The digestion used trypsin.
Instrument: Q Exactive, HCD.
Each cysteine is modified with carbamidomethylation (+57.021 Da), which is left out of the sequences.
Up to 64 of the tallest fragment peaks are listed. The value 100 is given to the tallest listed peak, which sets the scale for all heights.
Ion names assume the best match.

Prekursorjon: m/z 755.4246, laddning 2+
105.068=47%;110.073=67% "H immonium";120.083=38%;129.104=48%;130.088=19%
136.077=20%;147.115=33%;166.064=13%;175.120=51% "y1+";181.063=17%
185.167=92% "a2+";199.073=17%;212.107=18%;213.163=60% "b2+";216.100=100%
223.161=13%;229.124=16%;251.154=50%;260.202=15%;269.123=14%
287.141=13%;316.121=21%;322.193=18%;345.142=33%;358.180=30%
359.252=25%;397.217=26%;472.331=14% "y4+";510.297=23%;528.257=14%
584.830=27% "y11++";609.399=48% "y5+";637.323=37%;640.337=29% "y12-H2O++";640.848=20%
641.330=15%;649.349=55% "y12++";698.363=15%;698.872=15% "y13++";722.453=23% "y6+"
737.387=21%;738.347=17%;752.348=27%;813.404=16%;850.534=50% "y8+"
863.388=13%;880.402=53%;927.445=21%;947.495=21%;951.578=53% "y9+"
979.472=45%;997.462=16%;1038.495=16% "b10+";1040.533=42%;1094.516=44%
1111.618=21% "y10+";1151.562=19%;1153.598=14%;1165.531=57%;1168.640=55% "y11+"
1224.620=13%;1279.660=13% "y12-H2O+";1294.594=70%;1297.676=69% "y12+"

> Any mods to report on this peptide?
Negative.

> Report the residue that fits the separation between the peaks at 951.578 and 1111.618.
Gap: 160.040 | Match: cysteine (C) with carbamidomethylation | Residue mass: 160.031

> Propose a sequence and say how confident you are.
IVEGCTGALHILAR, secure, 99%

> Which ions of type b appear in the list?
b2 and b10.

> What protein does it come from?
Junction plakoglobin (JUP, P14923), residues 559 to 572 (other genes whose proteins hold it: 1).

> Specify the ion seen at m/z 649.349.
m/z 649.349 is due to y12++, that is, the last 12 residues (EGCTGALHILAR), charge 2+.